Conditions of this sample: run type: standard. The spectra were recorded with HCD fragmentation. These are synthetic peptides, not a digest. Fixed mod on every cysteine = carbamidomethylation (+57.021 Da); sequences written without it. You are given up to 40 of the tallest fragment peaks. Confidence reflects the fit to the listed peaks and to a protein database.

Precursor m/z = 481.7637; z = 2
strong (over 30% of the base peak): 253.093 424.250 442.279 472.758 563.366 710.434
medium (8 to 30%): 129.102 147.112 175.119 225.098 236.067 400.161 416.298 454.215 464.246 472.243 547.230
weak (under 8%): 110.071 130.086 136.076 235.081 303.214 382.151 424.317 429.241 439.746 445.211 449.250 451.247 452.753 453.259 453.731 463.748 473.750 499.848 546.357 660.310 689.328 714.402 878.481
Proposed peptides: {"DHFFIKR": "99%"}
PTMs: none
Monoisotopic mass: 961.5134 Da
Error: -0.6 ppm
Share of listed intensity explained: 72%
Backbone bonds with an ion: 6 of 6
Order not shown by the fragments: none
Peak identities: 710.434 -> y5 | 253.093 -> b2 | 472.758 -> parent-H2O++ | 424.250 -> y6++ | 563.366 -> y4 | 400.161 -> b3 | 175.119 -> y1 | 225.098 -> a2 | 416.298 -> y3 | 547.230 -> b4 | 235.081 -> b2-H2O | 303.214 -> y2 | 660.310 -> b5 | 382.151 -> b3-H2O | 110.071 -> immonium H